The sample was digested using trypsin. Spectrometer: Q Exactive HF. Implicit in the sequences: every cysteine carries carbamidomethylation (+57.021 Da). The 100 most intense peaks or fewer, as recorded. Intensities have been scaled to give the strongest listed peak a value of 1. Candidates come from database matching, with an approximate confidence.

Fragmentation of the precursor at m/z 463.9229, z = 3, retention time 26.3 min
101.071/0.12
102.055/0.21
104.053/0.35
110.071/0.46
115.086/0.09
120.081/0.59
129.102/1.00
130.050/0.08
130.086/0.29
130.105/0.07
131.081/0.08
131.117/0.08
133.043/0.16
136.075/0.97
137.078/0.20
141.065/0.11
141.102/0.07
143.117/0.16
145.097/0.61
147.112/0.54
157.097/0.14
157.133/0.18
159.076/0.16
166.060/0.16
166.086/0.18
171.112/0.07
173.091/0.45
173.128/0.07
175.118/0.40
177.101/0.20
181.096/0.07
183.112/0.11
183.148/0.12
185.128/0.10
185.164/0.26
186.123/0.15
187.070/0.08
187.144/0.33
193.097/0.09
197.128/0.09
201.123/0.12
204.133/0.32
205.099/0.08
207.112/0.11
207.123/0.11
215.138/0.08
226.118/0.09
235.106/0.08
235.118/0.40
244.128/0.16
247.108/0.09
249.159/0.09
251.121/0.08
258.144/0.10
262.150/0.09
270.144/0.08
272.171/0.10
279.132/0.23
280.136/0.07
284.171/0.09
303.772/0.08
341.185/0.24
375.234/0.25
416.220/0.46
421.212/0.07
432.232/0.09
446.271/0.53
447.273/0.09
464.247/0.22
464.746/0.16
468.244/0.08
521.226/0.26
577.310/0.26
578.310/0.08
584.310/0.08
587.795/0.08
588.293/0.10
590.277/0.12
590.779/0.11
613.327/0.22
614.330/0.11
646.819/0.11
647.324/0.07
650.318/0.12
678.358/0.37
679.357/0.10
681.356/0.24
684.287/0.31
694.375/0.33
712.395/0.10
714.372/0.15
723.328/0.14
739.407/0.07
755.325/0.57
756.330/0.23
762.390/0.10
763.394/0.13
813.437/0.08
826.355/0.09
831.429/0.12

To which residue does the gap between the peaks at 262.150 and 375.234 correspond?
Observed difference: 113.084. Matching residue: leucine or isoleucine (L/I). Residue mass: 113.084.

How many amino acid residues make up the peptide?
Length: 14 residues.

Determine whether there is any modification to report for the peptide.
No modification to report.

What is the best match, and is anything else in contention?
ASGKPTAVTMAISR
Conf.: confident

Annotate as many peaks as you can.
104.053 = immonium M, 131.081 = a2, 141.065 = b2-H2O, 159.076 = b2, 175.118 = y1, 262.150 = y2, 270.144 = PTA internal, 375.234 = y3, 416.220 = y8-NH3++, 446.271 = y4, 447.273 = y4 M+1, 577.310 = y5, 578.310 = y5 M+1, 613.327 = b7, 614.330 = b7 M+1, 678.358 = y6, 679.357 = y6 M+1, 712.395 = b8, 813.437 = b9, 831.429 = y8-NH3

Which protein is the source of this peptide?
Betaine--homocysteine S-methyltransferase 1-like (LOC116301137, A0A6P8IGY4, Actinia tenebrosa), residues 169 to 182.

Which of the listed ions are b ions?
b2, b7, b8 and b9.

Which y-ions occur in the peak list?
y1, y2, y3, y4, y5 and y6.

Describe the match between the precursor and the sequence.
Theory gives m/z 463.9221; the error is then +1.6 ppm.